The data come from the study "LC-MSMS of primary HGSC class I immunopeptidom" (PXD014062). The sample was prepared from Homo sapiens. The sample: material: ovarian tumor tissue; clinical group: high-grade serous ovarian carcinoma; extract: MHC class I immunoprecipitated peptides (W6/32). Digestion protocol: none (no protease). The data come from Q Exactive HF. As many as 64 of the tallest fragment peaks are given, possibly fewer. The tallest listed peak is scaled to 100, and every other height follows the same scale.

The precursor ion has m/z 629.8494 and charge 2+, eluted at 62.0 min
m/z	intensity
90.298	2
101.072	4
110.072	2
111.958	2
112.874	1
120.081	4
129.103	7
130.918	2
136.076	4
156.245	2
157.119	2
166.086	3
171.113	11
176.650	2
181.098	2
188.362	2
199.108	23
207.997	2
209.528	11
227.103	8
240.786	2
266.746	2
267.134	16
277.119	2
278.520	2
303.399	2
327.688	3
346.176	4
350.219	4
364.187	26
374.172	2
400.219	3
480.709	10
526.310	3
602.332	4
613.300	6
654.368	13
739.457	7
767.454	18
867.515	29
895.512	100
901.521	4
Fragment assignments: 166.086 y1 +F; 267.134 y2 +T; 364.187 y3 +P; 526.310 b4; 654.368 b5 +Q; 327.688 b5 2+; 767.454 b6 +I; 895.512 b7 +Q; 346.176 y3-H2O; 739.457 a6; 867.515 a7; 171.113 internal-PT-CO; 181.098 internal-PT-H2O; 199.108 internal-PT; 101.072 imm Q; 120.081 imm F
ID: RQIQQIQPTF, almost certain
Mass error: +1.0 ppm
Backbone bonds with an ion: 6 of 9
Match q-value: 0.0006
Species: Homo sapiens
Measured neutral mass: 1257.684 Da
Residues the ladder does not order: R1-Q4